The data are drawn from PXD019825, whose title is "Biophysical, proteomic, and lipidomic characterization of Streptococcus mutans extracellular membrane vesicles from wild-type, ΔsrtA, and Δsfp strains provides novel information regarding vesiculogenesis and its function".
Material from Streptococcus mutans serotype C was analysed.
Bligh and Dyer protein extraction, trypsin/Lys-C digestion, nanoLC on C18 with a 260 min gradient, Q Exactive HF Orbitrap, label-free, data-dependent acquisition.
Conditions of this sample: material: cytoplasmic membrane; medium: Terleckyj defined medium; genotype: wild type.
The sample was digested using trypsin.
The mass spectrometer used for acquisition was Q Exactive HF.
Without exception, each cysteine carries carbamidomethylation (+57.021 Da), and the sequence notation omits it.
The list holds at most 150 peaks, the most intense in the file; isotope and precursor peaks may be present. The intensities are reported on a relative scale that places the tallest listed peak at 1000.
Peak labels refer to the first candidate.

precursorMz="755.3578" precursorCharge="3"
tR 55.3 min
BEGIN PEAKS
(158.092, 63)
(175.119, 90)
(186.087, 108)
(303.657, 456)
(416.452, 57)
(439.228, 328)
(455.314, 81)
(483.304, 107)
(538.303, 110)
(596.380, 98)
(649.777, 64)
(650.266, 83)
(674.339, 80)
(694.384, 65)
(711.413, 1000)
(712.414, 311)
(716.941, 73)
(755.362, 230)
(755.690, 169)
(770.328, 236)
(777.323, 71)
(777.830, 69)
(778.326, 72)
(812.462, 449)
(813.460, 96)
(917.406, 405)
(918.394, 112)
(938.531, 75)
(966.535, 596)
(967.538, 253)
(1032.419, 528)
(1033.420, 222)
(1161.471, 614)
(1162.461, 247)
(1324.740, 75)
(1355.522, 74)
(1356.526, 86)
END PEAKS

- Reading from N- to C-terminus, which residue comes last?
  R (arginine).

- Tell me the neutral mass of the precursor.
  In daltons, 2263.052, from (m/z − 1.00728) × 3.

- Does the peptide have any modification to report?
  Nope.

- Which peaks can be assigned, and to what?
  y1 = 175.12 | y3 = 439.23 | y6 = 770.33 | y7 = 917.41 | y8 = 1032.42 | y9 = 1161.47 | y10^2 = 649.78 | y11 = 1355.52 | y13^2 = 777.32 | b4 = 483.30 | b5 = 596.38 | b6 = 711.41 | b7 = 812.46 | b9 = 966.54 | b12^2 = 674.34 | y1-NH3 = 158.09 | b6-NH3 = 694.38 | b6 isotope = 712.41 | y13^2 isotope = 777.83 | y13^2 2nd isotope = 778.33 | b7 isotope = 813.46 | b9 isotope = 967.54 | y8 isotope = 1033.42 | y11 isotope = 1356.53

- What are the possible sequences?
  RVNILDTPGHEDFSEDTYR (99%)

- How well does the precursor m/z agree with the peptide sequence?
  The calculated m/z comes out at 755.3575, for an error of +0.5 ppm.